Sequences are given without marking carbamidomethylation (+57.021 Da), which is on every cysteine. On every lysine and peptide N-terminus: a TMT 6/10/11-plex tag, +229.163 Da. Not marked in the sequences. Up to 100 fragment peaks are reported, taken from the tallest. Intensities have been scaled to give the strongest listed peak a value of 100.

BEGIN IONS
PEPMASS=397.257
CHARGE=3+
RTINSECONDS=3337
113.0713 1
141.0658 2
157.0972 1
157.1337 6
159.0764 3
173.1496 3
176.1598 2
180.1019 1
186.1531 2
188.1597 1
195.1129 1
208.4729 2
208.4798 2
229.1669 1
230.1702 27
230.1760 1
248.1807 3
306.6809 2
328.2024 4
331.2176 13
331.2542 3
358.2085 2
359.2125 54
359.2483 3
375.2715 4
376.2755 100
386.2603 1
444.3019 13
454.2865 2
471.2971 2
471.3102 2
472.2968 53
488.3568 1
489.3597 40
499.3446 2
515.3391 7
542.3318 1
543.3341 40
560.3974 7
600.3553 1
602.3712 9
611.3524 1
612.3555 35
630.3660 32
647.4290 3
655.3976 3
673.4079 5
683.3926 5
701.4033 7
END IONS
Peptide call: ELASALK [85%]; alternatively ELASAIK [10%]
Mass alone cannot separate the I and L versions.
Modified residues: only the fixed ones; Bond coverage: 6 of 6; Order not fixed by the main ion series: none
Identified fragments (top candidate): 376.2755 [y1+]; 489.3597 [y2+]; 560.3974 [y3+]; 647.4290 [y4+]; 359.2125 [b1+]; 472.2968 [b2+]; 543.3341 [b3+]; 630.3660 [b4+]; 701.4033 [b5+]; 359.2483 [y1-NH3+]; 454.2865 [b2-H2O+]; 612.3555 [b4-H2O+]; 683.3926 [b5-H2O+]; 331.2176 [a1+]; 444.3019 [a2+]; 515.3391 [a3+]; 602.3712 [a4+]; 673.4079 [a5+]; 141.0658 [internal AS-H2O]; 159.0764 [internal AS]; 230.1702 [intact tag]

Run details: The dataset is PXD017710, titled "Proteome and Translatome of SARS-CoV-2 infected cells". The sample material stems from Homo sapiens. Sample details: run type: fraction series; material: cells; fraction: 5. Enzyme used for proteolysis: trypsin. Instrument and fragmentation method: Q Exactive HF, HCD.